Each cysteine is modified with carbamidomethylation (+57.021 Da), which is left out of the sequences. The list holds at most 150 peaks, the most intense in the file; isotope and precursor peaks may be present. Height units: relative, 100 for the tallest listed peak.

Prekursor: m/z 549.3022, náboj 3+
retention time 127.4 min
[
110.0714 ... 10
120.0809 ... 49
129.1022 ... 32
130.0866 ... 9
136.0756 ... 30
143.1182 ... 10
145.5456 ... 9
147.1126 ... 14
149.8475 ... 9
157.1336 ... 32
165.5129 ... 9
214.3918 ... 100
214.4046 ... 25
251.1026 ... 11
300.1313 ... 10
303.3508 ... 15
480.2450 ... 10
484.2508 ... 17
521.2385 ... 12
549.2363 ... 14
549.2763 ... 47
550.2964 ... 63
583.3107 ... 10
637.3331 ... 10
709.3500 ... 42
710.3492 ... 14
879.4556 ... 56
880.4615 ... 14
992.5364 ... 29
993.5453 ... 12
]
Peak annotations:
y1 147.1126
y4 480.2450
y6 709.3500
y8 879.4556
y9 992.5364
b5 484.2508
y1-18 129.1022
y1-17 130.0866
b7-17 637.3331
a2 157.1336
int(ANN) 300.1313
F immonium 120.0809
y6 iso1 710.3492
y8 iso1 880.4615
y9 iso1 993.5453
Peptide matches:
* ALANNAVIGLTQGFEK	0.90
Modified residues: none
Elemental formula: C73H120N20O23
Explained intensity: 48%
Backbone bonds with an ion: 6 of 15
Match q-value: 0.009
Observed mass: 1644.885 Da

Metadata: Sample source (organism): Nautilia sp. PV-1. Conditions of this sample: strain: PV-1; material: cells; genome: NZ_CP026530. Proteins were proteolysed with trypsin. MS/MS acquired on Q Exactive HF.